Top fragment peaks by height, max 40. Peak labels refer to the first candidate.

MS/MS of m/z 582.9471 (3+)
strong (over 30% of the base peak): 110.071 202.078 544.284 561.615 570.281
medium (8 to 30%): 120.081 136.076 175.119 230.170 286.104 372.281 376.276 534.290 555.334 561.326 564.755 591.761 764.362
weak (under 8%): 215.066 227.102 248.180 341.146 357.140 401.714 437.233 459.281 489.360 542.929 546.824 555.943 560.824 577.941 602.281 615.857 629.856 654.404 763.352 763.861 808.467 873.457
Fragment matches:
y1: 175.12
y5: 544.28
y6 2+: 341.15
y10 2+: 564.76
b3-CH4SO: 555.33
b4-CH4SO: 654.40
precursor-CH4SO 3+: 561.62
immonium F: 120.08
whole tag: 230.17
Assignment: (+229.16)-M(+15.99)IEVFSNDPANSR, carrying a sodium ion in place of a proton (+21.982 Da) at an undetermined site (prob. 25%)
Precursor neutral mass: 1745.819 Da

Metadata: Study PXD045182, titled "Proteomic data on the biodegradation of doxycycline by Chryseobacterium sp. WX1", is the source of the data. In terms of species, the sample is from Chryseobacterium sp. P567. Experimental condition: strain: WX1; material: cells; time: 24 h; medium: doxycycline degradation medium. The protein sample was treated with trypsin for digestion. Run on Orbitrap Exploris 480, fragmented with HCD.